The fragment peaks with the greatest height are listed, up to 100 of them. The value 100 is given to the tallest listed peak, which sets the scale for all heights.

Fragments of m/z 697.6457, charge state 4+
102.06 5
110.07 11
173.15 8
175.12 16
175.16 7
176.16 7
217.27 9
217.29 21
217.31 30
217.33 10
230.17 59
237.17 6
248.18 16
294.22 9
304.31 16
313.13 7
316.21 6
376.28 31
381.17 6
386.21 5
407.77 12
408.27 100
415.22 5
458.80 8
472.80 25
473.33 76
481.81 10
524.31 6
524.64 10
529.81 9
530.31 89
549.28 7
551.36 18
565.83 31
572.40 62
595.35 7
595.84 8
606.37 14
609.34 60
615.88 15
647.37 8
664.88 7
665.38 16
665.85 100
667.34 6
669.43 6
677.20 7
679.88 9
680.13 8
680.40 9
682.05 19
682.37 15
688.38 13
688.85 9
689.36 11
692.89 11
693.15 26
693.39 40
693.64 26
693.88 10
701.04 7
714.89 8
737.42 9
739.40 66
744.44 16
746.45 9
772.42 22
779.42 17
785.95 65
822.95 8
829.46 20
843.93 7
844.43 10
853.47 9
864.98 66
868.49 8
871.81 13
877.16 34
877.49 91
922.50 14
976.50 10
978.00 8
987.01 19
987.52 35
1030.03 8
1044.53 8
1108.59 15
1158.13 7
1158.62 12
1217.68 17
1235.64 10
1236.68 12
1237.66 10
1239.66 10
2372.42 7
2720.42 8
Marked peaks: 376.28 -> y1, 473.33 -> y2, 237.17 -> y2^2+, 572.40 -> y3, 744.44 -> y5, 551.36 -> y6^2+, 615.88 -> y7^2+, 680.40 -> y8^2+, 737.42 -> y9^2+, 785.95 -> y10^2+, 524.31 -> y10^3+, 829.46 -> y11^2+, 864.98 -> y12^2+, 922.50 -> y13^2+, 987.01 -> y14^2+, 1044.53 -> y15^2+, 294.22 -> b1^2+, 408.27 -> b3^2+, 472.80 -> b4^2+, 530.31 -> b5^2+, 565.83 -> b6^2+, 1217.68 -> b7, 609.34 -> b7^2+, 714.89 -> b9^2+, 779.42 -> b10^2+, 843.93 -> b11^2+, 682.05 -> b12^3+, 701.04 -> b13^3+, 1108.59 -> b14^2+, 739.40 -> b14^3+, 1158.13 -> b15^2+, 772.42 -> b15^3+, 978.00 -> y14-H2O^2+, 693.15 -> precursor-H2O^4+, 693.39 -> precursor-NH3^4+, 102.06 -> imm. E, 230.17 -> intact tag, 693.64 -> precursor-NH3^4+ isotope, 844.43 -> b11^2+ isotope
Peptide call: [+229.1629]-K[+229.1629]LDEDASPNEEK[+229.1629]GDVPK[+229.1629]
ID confidence: very high, 99%
Molecular formula: C110[13C]16H207N25[15N]4O40
Theoretical neutral mass: 2786.5473 Da
Intensity explained: 58%
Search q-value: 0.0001
From protein: Kinesin light chain (Klc2, A0A8I5Y868)
Residues whose order the peaks leave open: none

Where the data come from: Organism: Rattus norvegicus. Recorded for this sample: material: adenohypophysis; multiplexed conditions: negative control and GnRH (gonadorelin) treated. The protease used was trypsin. Instrument: Q Exactive HF (fragmentation by HCD).